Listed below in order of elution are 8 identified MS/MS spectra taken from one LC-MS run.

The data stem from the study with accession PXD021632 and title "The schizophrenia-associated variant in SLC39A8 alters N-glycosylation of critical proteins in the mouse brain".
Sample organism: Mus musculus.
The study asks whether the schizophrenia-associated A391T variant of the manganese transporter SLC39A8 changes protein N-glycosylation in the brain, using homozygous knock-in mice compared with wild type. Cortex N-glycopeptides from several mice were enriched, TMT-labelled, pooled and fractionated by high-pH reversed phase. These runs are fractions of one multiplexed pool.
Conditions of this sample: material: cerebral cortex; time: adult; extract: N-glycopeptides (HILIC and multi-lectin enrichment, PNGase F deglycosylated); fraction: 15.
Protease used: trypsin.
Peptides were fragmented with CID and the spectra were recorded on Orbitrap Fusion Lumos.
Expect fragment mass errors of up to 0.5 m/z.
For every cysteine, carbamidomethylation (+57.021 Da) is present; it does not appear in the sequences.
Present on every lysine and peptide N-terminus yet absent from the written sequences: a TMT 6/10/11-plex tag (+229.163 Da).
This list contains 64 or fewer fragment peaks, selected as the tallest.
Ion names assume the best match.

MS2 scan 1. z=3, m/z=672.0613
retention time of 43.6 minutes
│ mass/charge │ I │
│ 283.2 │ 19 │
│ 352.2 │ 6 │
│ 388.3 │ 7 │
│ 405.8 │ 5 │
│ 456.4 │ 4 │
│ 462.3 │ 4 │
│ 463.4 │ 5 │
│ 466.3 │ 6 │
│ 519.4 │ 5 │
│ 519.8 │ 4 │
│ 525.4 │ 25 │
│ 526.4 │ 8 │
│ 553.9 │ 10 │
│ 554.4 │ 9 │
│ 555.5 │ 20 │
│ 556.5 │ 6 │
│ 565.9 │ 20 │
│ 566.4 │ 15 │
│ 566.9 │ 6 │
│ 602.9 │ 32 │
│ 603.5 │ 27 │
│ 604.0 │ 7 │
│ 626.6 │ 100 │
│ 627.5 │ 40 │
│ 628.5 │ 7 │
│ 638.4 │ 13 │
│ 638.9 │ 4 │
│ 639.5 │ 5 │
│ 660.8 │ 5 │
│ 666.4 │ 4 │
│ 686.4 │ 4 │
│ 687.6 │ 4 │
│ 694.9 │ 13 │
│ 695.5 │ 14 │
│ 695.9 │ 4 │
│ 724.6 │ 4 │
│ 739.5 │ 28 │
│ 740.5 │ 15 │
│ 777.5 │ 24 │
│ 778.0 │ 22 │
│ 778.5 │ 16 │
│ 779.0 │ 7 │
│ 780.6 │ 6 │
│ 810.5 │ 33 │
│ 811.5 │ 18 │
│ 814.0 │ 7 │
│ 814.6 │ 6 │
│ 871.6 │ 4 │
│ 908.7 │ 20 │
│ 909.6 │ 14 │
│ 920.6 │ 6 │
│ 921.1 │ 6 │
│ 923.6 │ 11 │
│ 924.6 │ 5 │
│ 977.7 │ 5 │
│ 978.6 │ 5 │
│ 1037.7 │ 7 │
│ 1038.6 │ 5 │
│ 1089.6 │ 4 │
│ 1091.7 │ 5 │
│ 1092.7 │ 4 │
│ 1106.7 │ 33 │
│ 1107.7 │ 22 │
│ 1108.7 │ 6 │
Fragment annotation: y4 977.7, y7(2+) +VAG 602.9, y8(2+) +A 638.4, b5 739.5, b6 +A 810.5, b9 +VAG 1037.7, b9(2+) 519.4, b5 M+1 740.5, b6 M+1 811.5, b9 M+1 1038.6
Match: FSMGSAVAGMLKK (prob. 90%)

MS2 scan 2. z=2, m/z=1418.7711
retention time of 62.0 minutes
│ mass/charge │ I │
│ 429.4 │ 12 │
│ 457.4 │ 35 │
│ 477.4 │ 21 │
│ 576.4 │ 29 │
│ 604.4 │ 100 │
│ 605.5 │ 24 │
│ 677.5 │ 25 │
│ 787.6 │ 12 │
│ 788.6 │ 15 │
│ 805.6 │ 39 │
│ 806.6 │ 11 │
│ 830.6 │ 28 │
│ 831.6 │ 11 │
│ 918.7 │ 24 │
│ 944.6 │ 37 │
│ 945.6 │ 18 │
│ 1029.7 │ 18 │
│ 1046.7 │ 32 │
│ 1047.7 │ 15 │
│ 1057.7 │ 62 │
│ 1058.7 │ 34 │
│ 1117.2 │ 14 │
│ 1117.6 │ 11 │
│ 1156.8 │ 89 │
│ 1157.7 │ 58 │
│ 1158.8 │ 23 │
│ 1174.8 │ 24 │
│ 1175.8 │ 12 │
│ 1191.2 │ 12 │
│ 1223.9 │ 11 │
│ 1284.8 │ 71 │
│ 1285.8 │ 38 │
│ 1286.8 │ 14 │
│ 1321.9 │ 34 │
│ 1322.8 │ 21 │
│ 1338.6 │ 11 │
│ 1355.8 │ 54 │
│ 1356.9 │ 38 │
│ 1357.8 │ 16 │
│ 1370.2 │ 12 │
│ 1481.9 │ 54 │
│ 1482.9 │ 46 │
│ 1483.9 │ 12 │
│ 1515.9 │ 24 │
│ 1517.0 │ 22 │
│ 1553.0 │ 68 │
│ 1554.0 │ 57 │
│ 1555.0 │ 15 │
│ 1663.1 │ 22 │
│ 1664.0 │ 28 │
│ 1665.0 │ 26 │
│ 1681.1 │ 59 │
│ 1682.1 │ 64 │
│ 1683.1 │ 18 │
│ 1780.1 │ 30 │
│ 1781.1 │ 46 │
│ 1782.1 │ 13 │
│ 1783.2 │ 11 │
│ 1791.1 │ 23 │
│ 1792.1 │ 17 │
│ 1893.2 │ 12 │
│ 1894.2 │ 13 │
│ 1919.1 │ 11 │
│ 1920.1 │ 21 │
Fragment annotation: y2 +TK 477.4, y4 +TV 677.5, y5 +Q 805.6, y6 +I 918.7, y7 +Q 1046.7, y8 +Q 1174.8, y9 +F 1321.9, y10 +C 1481.9, y11 +A 1553.0, y12 +Q 1681.1, y13 +V 1780.1, y14 +L 1893.2, y17(2+) +PEN 1117.2, b2 +NL 457.4, b3 +F 604.4, b5 +PE 830.6, b6 +N 944.6, b7 +L 1057.7, b8 +V 1156.8, b9 +Q 1284.8, b10 +A 1355.8, b11 +C 1515.9, b13 +FQ 1791.1, b14 +Q 1919.1, y5-H2O 787.6, y5-NH3 788.6, y12-NH3 1664.0, a2 429.4, y3 or a3 576.4, a7 or y7-NH3 1029.7, b12 or y12-H2O 1663.1, b3 M+1 605.5, y5 M+1 806.6, b5 M+1 831.6, b6 M+1 945.6, y7 M+1 1047.7, b7 M+1 1058.7, b8 M+1 1157.7, y8 M+1 1175.8, b9 M+1 1285.8, y9 M+1 1322.8, b10 M+1 1356.9, y10 M+1 1482.9, b11 M+1 1517.0, y11 M+1 1554.0, y12-NH3 M+1 1665.0, y12 M+1 1682.1, b13 M+1 1792.1, y14 M+1 1894.2
Match: NLFPENLVQACFQQIQTVTK (prob. 99%)

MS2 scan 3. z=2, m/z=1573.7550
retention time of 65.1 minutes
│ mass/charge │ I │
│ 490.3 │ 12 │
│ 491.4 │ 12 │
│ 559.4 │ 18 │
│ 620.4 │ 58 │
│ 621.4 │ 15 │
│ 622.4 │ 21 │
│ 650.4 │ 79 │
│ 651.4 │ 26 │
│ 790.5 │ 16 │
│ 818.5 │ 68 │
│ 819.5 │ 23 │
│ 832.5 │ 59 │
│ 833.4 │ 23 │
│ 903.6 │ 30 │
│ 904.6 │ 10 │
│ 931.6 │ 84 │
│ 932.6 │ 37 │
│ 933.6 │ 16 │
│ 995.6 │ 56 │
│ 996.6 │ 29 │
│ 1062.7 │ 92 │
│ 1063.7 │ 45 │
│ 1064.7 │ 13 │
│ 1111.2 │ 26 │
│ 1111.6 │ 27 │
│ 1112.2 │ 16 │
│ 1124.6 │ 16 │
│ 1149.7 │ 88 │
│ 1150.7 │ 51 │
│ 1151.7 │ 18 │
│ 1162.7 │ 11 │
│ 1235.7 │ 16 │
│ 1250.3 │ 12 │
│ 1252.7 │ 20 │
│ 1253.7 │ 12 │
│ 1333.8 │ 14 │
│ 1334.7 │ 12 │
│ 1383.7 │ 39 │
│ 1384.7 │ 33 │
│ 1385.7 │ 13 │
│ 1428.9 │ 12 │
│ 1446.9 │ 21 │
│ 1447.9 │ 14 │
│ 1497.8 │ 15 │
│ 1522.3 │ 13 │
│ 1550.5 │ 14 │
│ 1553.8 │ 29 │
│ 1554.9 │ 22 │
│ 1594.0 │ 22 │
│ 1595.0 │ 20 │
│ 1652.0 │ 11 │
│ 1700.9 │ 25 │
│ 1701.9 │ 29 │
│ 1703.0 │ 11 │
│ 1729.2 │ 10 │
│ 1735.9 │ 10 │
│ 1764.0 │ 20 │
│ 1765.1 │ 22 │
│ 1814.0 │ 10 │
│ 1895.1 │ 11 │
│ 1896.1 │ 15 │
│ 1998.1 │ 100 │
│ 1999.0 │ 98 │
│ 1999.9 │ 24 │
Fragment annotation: y4 491.4, y5 +E 620.4, y7 +PD 832.5, y8 +Y 995.6, y9 +E 1124.6, y10 +Q 1252.7, y11 +M 1383.7, y13 +GL 1553.8, y14 +F 1700.9, y15 +L 1814.0, y17 +PS 1998.1, b2 +FL 490.3, b3 +C 650.4, b5 +PA 818.5, b6 +I 931.6, b7 +M 1062.7, b8 +S 1149.7, b10 +PS 1333.8, b11 +L 1446.9, b12 +F 1594.0, b14 +GL 1764.0, b15 +M 1895.1, y10-NH3 1235.7, b11-H2O 1428.9, a3 622.4, a5 790.5, a6 903.6, y5 M+1 621.4, b3 M+1 651.4, b5 M+1 819.5, y7 M+1 833.4, b6 M+1 932.6, y8 M+1 996.6, b7 M+1 1063.7, b8 M+1 1150.7, y10 M+1 1253.7, b10 M+1 1334.7, y11 M+1 1384.7, b11 M+1 1447.9, y13 M+1 1554.9, b12 M+1 1595.0, y14 M+1 1701.9, b14 M+1 1765.1, b15 M+1 1896.1, y17 M+1 1999.0
Match: FLCPAIMSPSLFGLMQEYPDEQTSR (prob. 99%)

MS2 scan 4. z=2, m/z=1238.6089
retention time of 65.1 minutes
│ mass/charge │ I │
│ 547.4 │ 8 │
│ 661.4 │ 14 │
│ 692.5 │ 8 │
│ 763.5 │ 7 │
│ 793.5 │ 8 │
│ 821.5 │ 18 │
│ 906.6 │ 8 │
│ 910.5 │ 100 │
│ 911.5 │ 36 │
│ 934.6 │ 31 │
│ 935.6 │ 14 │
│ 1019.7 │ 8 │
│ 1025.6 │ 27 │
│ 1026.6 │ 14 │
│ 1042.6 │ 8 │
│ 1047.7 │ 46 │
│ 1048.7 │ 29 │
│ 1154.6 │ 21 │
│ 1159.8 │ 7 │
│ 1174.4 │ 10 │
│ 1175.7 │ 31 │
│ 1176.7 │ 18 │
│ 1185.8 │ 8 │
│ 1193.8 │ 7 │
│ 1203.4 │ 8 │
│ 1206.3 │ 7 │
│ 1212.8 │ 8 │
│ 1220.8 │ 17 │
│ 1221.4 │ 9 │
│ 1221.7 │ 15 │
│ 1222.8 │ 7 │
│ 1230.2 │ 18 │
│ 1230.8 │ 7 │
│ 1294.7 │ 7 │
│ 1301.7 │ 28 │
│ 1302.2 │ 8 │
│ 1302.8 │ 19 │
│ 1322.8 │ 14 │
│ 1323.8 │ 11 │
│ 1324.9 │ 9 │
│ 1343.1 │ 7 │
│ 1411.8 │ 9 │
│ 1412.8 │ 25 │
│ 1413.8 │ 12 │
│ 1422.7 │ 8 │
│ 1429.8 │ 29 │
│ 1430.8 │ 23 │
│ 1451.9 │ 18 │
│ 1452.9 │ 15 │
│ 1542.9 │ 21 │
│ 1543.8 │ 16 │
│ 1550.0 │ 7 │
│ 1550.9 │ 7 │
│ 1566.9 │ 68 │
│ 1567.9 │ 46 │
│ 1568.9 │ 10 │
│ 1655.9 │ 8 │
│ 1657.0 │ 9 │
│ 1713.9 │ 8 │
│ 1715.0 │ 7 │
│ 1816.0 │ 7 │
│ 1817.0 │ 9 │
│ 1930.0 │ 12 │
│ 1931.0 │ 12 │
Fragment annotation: y6 692.5, y7 +A 763.5, y8 +F 910.5, y9 +D 1025.6, y10 +E 1154.6, y11 +F 1301.7, y12 +Q 1429.8, y13 +I 1542.9, y14 +L 1655.9, y15 +C 1816.0, y16 +N 1930.0, b3 +FGI 547.4, b4 +N 661.4, b5 +C 821.5, b6 +L 934.6, b7 +I 1047.7, b8 +Q 1175.7, b9 +F 1322.8, b10 +E 1451.9, b11 +D 1566.9, b12 +F 1713.9, y12-H2O 1411.8, y12-NH3 1412.8, b11-NH3 1550.0, a5 793.5, a6 906.6, a7 1019.7, a9 1294.7, y8 M+1 911.5, b6 M+1 935.6, y9 M+1 1026.6, b7 M+1 1048.7, b8 M+1 1176.7, b9 M+1 1323.8, y12-NH3 M+1 1413.8, y12 M+1 1430.8, b10 M+1 1452.9, y13 M+1 1543.8, b11-NH3 M+1 1550.9, b11 M+1 1567.9, y14 M+1 1657.0, b12 M+1 1715.0, y15 M+1 1817.0, y16 M+1 1931.0
Match: FGINCLIQFEDFANANAFR (prob. 99%)

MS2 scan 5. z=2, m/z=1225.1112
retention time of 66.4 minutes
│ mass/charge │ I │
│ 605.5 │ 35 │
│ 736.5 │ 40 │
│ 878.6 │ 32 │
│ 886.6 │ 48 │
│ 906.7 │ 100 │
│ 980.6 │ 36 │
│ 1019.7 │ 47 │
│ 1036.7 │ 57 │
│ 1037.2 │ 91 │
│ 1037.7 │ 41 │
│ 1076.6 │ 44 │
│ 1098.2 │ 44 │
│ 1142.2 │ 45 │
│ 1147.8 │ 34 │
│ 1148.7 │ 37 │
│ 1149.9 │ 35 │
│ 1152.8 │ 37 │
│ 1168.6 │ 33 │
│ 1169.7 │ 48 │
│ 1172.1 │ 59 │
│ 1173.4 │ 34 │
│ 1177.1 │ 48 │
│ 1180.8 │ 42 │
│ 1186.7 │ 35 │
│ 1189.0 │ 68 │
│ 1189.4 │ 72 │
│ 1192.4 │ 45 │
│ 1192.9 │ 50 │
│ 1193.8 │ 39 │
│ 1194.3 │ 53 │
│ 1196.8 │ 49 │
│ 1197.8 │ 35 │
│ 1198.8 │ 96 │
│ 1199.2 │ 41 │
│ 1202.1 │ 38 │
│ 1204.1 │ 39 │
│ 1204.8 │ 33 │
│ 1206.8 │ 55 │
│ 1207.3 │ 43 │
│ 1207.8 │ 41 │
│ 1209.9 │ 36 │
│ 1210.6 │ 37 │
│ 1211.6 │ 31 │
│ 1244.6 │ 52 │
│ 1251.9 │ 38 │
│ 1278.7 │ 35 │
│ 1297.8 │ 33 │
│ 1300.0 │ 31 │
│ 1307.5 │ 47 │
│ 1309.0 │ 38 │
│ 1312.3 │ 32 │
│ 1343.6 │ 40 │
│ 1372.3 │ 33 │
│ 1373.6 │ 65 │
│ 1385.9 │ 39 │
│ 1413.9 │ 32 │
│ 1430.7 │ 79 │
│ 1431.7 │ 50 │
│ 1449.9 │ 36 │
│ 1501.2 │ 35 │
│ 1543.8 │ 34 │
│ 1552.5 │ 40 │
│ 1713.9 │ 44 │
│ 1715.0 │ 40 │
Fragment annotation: y10 1210.6, y11 +Y 1373.6, y12 +G 1430.7, y13 +L 1543.8, y15 +GL 1713.9, b3 +LVY 605.5, b4 +M 736.5, b6 +GL 906.7, b7 +L 1019.7, b8 +G 1076.6, y10 M+1 1211.6, y12 M+1 1431.7, y15 M+1 1715.0
Match: LVYMGLLGYCTGLMDNMLR (prob. 90%)

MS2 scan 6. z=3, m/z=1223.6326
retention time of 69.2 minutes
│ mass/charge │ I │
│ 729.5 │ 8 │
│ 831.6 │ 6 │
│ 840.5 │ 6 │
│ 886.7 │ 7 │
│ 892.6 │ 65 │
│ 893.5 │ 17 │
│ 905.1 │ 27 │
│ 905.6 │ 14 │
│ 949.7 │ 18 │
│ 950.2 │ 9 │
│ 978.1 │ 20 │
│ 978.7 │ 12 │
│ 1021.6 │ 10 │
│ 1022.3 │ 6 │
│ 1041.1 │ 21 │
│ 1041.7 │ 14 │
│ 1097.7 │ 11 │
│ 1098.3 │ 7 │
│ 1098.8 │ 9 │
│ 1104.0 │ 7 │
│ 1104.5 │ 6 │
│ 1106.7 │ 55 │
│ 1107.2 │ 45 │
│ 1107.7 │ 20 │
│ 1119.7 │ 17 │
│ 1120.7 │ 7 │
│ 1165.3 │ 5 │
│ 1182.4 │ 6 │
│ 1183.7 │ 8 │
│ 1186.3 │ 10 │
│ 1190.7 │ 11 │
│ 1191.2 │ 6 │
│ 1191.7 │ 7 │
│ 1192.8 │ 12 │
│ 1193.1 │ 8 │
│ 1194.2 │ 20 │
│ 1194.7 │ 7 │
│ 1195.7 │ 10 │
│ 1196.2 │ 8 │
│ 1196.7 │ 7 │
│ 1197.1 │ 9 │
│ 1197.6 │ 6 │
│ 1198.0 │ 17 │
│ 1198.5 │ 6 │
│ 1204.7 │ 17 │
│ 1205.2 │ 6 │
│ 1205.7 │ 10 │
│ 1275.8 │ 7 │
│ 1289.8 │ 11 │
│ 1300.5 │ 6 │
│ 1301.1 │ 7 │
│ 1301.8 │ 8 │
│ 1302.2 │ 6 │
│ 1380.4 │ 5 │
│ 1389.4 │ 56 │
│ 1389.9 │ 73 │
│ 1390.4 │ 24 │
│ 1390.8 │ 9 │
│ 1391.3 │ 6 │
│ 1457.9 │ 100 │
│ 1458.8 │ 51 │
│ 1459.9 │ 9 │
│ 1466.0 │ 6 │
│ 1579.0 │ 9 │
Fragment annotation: y7 892.6, y9 +NI 1119.7, y11 +GI 1289.8, y13 +PA 1457.9, y13(2+) 729.5, y17(2+) 886.7, b11 1466.0, b12 +L 1579.0, b16(2+) 978.1, b17(2+) +S 1021.6, b19(2+) +GI 1106.7, b21(2+) +PA 1190.7, b23(2+) +GI 1275.8, b25(2+) +NI 1389.4, b18-H2O(2+) 1041.1, b19-H2O(2+) 1097.7, b25-H2O(2+) 1380.4, y7 M+1 893.5, y13 M+1 1458.8
Match: FLTPDFTSLDVLTFAGSGIPAGINIPNYDDLR (prob. 90%)

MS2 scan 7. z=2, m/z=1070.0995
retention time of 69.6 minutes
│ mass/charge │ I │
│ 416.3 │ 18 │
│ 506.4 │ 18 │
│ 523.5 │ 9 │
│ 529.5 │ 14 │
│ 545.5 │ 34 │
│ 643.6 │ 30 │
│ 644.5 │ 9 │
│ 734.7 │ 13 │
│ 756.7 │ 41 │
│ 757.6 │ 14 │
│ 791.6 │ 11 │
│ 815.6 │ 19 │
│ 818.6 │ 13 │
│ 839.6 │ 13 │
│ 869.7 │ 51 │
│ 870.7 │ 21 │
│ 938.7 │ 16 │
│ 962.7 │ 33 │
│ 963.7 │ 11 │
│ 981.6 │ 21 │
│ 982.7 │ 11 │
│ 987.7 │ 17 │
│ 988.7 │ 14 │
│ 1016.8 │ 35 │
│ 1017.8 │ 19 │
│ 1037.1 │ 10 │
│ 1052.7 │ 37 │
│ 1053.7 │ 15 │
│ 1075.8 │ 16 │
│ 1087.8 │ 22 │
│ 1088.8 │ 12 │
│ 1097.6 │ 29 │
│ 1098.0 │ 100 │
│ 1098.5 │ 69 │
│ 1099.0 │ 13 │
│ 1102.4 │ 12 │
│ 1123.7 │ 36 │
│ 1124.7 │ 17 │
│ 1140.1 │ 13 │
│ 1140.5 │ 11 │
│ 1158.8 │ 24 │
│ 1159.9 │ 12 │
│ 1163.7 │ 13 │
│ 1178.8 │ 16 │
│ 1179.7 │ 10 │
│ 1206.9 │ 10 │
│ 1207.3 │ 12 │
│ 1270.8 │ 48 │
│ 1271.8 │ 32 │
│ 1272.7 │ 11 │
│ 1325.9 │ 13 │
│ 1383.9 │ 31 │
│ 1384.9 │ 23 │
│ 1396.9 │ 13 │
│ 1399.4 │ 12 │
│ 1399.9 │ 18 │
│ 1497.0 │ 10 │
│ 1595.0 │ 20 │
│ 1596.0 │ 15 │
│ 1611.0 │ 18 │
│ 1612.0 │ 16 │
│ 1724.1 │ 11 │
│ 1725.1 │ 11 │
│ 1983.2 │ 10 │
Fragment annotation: y5 545.5, y8 +TGD 818.6, y9 +Y 981.6, y10 +A 1052.7, y11 +A 1123.7, y12 +F 1270.8, y13 +L 1383.9, y14 +L 1497.0, y15 +N 1611.0, y16 +I 1724.1, b2 +SV 416.3, b3 +I 529.5, b4 +N 643.6, b5 +L 756.7, b6 +L 869.7, b7 +F 1016.8, b8 +A 1087.8, b9 +A 1158.8, b13 1595.0, b4 M+1 644.5, b5 M+1 757.6, b6 M+1 870.7, y9 M+1 982.7, b7 M+1 1017.8, y10 M+1 1053.7, b8 M+1 1088.8, y11 M+1 1124.7, b9 M+1 1159.9, y12 M+1 1271.8, y13 M+1 1384.9, b13 M+1 1596.0, y15 M+1 1612.0, y16 M+1 1725.1
Match: SVINLLFAAYTGDVSALR (prob. 99%)

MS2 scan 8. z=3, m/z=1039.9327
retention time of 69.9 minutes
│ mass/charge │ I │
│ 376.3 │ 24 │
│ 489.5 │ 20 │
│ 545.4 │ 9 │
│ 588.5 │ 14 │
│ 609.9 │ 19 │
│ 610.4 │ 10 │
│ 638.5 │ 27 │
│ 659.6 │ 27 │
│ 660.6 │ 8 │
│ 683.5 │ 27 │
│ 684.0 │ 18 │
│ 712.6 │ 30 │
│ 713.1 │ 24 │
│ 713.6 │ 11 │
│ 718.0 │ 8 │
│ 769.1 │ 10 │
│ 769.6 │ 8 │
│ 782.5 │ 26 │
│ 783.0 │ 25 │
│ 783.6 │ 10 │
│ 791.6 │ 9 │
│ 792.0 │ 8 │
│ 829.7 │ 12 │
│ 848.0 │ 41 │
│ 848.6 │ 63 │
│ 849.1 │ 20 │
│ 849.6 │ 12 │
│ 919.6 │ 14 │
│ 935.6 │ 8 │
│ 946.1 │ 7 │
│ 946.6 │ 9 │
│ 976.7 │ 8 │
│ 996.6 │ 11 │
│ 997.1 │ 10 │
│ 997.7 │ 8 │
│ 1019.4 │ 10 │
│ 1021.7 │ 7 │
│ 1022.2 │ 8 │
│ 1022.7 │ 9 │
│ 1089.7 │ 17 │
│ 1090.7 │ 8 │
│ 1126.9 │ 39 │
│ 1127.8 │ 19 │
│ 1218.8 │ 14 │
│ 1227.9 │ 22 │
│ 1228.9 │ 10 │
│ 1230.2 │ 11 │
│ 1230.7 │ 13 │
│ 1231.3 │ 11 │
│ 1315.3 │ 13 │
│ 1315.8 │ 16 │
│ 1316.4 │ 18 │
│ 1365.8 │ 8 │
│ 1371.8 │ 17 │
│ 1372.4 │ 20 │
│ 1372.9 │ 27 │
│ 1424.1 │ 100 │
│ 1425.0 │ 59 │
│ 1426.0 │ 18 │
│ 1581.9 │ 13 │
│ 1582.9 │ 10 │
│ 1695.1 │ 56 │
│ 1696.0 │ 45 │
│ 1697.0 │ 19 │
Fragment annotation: y1 +K 376.3, y2 +I 489.5, y3 +V 588.5, y4 +A 659.6, y6 +GI 829.7, y9 +SPL 1126.9, y10 +T 1227.9, y12 +PV 1424.1, y12(2+) 712.6, y13(2+) +L 769.1, b3 +NFF 638.5, b5 +PI 848.6, b6 +A 919.6, b7 +G 976.7, b8 +L 1089.7, b8(2+) 545.4, b9 +E 1218.8, b9(2+) 609.9, b10 +F 1365.8, b12 +SE 1581.9, b12(2+) 791.6, b13 +L 1695.1, b13(2+) 848.0, b15(2+) +PV 946.1, b16(2+) +T 996.6, b21(2+) 1230.2, b23(2+) +AV 1315.3, b24(2+) +I 1371.8, y8-H2O 1021.7, b12-H2O(2+) 782.5, a3 610.4, y4 M+1 660.6, b8 M+1 1090.7, y9 M+1 1127.8, y10 M+1 1228.9, y12 M+1 1425.0, b12 M+1 1582.9, b13 M+1 1696.0
Match: NFFPIAGLEFSELPVTSPLGIAVIK (prob. 99%)